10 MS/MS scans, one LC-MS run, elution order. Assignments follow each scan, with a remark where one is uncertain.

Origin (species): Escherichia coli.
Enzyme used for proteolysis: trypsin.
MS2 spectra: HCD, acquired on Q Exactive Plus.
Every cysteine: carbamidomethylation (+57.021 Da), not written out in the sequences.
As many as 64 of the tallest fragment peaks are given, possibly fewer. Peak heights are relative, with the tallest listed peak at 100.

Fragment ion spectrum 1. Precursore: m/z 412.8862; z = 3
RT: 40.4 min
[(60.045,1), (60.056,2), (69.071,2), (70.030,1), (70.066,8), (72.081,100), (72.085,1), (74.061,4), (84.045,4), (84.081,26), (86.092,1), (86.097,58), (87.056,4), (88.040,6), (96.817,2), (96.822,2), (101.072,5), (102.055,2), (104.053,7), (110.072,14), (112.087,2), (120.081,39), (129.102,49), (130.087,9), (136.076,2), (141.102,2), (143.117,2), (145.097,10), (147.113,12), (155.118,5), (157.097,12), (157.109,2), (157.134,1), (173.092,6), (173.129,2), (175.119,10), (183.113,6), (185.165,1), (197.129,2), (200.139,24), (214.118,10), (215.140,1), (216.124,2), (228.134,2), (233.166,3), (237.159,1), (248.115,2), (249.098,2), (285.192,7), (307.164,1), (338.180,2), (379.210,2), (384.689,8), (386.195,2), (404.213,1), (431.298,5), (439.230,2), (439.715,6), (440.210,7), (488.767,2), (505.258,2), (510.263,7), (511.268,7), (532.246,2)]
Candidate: unassigned

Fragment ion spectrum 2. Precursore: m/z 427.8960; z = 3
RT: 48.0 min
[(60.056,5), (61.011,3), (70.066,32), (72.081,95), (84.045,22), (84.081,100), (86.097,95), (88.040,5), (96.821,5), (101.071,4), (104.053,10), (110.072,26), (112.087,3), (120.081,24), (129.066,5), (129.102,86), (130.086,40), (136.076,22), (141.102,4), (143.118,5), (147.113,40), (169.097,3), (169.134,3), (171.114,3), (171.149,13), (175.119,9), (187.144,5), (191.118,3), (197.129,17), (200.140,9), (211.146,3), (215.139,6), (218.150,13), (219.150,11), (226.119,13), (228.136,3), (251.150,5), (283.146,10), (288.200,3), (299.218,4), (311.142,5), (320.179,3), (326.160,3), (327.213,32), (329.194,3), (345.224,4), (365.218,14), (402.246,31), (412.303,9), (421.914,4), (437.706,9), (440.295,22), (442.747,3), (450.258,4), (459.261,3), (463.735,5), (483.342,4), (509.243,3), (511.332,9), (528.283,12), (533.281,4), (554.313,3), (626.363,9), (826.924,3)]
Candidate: EIIHQQMGGLR
How sure: favoured, 65%
Peaks accounted for: {"86.097": "imm. L/I", "402.246": "y4", "110.072": "imm. H", "84.045": "imm. E-H2O", "104.053": "imm. M", "175.119": "y1", "215.139": "a2", "463.735": "y8²⁺", "345.224": "y3", "101.071": "imm. Q", "533.281": "y5", "112.087": "imm. R-NH3", "228.136": "internal GGL", "288.200": "y2"}
Probable co-eluting peptide: RVALADKYFAK (3+), giving y1 147.113, y2 218.150, b3 327.213, y3 365.218, b4 440.295, b5 511.332, y4 528.283, b6 626.363

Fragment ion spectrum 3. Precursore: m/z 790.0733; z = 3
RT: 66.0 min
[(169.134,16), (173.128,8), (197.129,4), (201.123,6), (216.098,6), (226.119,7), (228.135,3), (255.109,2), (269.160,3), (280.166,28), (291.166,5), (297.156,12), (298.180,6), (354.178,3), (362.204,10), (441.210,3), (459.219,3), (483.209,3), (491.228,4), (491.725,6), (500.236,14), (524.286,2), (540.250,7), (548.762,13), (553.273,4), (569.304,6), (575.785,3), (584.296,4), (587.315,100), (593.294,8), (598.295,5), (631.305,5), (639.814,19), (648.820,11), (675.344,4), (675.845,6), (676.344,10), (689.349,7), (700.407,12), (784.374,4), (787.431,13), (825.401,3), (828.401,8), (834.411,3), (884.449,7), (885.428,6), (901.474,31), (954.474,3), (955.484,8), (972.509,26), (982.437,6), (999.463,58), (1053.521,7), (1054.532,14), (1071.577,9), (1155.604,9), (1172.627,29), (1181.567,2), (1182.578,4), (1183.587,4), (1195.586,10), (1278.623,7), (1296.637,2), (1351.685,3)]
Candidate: SQTVHFQGNPVTVANSIPQAGSK as its M+1 isotope
How sure: probable, 90%
Peaks accounted for: {"587.315": "y6", "999.463": "b9", "901.474": "y9", "1172.627": "y12", "972.509": "y10", "639.814": "b12-H2O²⁺", "169.134": "internal PV-CO", "500.236": "b9²⁺", "548.762": "b10²⁺", "787.431": "y8", "297.156": "internal PQA", "648.820": "b12²⁺", "362.204": "y4", "1195.586": "b11", "1071.577": "y11", "1155.604": "y12-NH3", "955.484": "y10-NH3", "828.401": "b7", "173.128": "internal TV-CO", "226.119": "internal PQ", "689.349": "b13-H2O²⁺", "1278.623": "b12-H2O", "540.250": "b10-NH3²⁺", "884.449": "y9-NH3", "982.437": "b9-NH3", "885.428": "b8", "491.725": "b9-NH3²⁺", "201.123": "internal TV", "569.304": "y6-H2O", "216.098": "b2", "598.295": "b11²⁺", "291.166": "y3", "197.129": "internal PV", "491.228": "b9-H2O²⁺", "553.273": "b5", "354.178": "internal PQAG", "441.210": "internal PQAGS", "825.401": "b16-H2O²⁺", "834.411": "b16²⁺", "1296.637": "b12"}

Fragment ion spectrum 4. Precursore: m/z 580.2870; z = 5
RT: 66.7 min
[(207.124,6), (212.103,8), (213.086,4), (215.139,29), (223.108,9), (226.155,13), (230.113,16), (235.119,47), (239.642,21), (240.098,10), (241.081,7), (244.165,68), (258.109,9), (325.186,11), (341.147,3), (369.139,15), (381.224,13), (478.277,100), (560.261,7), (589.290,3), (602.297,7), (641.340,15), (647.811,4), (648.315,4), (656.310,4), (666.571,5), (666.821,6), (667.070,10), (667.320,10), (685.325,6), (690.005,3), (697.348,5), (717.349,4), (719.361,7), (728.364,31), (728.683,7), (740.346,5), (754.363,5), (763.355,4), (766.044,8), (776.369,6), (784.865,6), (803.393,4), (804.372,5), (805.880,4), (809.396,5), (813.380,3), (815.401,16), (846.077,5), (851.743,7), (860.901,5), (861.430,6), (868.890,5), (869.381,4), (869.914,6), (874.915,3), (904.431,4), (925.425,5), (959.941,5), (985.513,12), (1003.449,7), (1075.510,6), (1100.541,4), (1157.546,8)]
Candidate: no peptide assigned

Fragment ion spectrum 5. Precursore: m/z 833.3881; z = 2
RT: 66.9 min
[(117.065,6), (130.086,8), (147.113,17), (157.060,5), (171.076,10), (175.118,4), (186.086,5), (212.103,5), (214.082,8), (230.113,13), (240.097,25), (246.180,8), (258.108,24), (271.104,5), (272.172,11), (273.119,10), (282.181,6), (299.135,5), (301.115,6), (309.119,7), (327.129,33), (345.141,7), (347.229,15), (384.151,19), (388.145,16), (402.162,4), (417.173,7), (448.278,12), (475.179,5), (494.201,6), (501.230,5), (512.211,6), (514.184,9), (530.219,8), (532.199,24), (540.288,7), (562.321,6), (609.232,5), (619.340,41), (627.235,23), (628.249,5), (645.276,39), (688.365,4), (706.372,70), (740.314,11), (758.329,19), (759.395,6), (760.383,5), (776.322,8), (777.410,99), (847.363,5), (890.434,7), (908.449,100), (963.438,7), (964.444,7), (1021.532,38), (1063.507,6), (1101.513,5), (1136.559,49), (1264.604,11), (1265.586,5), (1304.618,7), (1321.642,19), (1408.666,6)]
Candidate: no peptide assigned

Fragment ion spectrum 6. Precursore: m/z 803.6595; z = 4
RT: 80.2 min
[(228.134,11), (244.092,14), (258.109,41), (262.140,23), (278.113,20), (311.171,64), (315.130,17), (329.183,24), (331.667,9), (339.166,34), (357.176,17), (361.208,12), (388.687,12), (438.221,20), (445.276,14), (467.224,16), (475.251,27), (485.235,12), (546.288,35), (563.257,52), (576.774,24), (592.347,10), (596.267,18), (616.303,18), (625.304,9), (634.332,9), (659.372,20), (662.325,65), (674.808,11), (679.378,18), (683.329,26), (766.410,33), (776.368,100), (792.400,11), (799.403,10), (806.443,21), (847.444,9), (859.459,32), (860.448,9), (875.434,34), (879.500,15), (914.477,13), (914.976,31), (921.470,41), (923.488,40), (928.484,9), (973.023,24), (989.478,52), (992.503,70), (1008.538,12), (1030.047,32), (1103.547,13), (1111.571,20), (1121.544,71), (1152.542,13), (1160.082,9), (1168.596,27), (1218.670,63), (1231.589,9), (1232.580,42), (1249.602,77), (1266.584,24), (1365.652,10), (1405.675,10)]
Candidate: no reliable match

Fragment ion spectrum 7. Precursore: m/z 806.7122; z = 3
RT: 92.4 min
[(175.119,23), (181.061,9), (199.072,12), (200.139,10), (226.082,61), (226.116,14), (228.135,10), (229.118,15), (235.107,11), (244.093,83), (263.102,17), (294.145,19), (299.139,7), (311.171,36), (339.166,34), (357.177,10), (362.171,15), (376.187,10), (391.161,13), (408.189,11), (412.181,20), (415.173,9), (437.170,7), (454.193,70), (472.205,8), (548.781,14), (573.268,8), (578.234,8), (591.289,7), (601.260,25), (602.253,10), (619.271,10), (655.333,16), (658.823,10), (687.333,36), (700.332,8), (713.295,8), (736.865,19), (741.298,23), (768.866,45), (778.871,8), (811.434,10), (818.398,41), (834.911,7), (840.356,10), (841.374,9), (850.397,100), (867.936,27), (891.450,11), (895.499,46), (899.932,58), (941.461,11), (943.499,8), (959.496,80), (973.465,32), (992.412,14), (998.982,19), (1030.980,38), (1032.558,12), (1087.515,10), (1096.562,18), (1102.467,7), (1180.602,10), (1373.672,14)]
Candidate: unassigned

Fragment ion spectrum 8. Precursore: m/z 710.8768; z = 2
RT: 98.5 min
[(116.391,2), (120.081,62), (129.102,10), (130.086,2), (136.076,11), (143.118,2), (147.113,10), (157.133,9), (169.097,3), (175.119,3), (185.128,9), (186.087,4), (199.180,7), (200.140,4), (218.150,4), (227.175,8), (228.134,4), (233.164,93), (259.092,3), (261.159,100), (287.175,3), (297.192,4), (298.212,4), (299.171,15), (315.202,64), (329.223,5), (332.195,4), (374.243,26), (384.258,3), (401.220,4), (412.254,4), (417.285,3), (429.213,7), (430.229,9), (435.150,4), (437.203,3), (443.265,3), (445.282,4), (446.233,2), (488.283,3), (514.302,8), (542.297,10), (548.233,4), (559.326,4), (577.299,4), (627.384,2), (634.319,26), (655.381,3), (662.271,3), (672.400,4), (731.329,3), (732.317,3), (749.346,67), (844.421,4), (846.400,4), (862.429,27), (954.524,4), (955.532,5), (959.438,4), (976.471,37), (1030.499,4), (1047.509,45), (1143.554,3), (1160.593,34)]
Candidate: no confident match

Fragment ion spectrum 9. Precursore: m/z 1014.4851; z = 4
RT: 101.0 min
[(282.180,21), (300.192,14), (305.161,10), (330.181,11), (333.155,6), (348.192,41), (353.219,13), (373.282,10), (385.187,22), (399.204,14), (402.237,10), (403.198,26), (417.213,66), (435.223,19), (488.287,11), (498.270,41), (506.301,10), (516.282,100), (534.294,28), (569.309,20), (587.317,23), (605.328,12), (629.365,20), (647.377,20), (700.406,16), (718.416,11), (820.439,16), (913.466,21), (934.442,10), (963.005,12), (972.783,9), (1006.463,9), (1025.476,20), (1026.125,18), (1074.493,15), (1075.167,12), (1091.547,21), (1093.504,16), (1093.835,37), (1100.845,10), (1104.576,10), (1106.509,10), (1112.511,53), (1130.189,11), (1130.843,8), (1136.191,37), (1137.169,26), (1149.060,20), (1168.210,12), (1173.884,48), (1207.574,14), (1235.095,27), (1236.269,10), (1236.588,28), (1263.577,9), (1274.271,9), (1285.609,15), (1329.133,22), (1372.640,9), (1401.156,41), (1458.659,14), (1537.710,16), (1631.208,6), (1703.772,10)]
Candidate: unidentified
Several fragments fit a peptide of similar m/z: SFISVIAGGFGTDGSSTGDDQEVGEHREITAEETAELLK (4+), giving b3 348.192, y3 373.282, b4 435.223, b5 534.294, b6 647.377, b7 718.416, y10 1104.576

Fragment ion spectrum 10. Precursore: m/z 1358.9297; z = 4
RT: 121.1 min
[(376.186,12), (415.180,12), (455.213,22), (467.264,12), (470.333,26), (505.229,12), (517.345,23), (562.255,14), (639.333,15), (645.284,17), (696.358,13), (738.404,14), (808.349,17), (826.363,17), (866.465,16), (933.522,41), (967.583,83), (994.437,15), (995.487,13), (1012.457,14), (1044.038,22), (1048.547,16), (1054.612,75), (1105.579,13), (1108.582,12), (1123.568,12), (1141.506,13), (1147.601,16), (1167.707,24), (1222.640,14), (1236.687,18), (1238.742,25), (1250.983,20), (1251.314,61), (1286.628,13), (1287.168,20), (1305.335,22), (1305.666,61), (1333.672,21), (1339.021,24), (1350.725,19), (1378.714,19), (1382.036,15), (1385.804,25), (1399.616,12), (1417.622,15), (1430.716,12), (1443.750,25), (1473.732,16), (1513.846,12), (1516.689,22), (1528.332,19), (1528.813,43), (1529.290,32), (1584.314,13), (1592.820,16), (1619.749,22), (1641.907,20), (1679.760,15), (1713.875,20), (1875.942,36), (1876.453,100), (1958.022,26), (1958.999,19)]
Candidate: unassigned